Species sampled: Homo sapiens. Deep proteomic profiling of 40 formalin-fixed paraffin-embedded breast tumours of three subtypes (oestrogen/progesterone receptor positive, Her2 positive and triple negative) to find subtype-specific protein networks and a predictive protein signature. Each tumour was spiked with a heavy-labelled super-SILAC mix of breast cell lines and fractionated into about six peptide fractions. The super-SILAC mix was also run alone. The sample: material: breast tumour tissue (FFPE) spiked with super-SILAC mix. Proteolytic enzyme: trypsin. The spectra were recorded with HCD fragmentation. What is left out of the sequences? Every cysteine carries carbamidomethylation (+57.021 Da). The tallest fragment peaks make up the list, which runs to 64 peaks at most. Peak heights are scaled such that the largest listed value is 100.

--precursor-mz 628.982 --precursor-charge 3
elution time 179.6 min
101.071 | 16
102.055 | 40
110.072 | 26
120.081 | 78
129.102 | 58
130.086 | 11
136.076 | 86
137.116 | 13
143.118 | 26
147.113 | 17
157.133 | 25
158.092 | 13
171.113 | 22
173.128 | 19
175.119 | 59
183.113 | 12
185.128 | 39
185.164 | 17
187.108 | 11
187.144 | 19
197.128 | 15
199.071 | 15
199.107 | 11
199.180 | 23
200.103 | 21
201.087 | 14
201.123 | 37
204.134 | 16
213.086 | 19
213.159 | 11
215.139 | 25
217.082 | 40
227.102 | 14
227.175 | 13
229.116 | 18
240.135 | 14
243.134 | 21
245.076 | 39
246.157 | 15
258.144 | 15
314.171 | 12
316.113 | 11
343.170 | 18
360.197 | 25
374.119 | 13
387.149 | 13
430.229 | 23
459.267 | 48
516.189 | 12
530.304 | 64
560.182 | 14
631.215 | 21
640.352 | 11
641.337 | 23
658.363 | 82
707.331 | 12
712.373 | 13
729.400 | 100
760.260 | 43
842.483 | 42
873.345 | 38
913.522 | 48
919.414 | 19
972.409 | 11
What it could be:
  N(deam)EEDAAELVALAQAVNAR | confident
Share of listed intensity explained: 60%
Protein: Ubiquitin-like modifier-activating enzyme 1 (UBA1, P22314)
Location: 351-368
Species: Homo sapiens
Annotated peaks: Imm-Q (101.071), Imm-E (102.055), internal-AL-CO (157.133), y1-NH3 (158.092), y1 (175.119), internal-AL (185.128), internal-LV-CO (185.164), internal-AQ (200.103), internal-AE (201.087), internal-LV (213.159), internal-EL-CO (215.139), a2 (217.082), internal-EL (243.134), b2 (245.076), y2 (246.157), internal-AEL (314.171), internal-EDA (316.113), y3-NH3 (343.170), y3 (360.197), b3 (374.119), internal-EDAA (387.149), y4 (459.267), y5 (530.304), b5 (560.182), b6 (631.215), y6-NH3 (641.337), y6 (658.363), y7-NH3 (712.373), y7 (729.400), b7 (760.260), y8 (842.483), b8 (873.345), y9 (913.522), b9 (972.409)
Further peaks fit a co-eluting peptide: LGSLVDEFKELVYPPDYNPEGK (4+), giving y1 (147.113), b2 (171.113), y2 (204.134), b3 (258.144), y4 (430.229), y6 (707.331), y8 (919.414)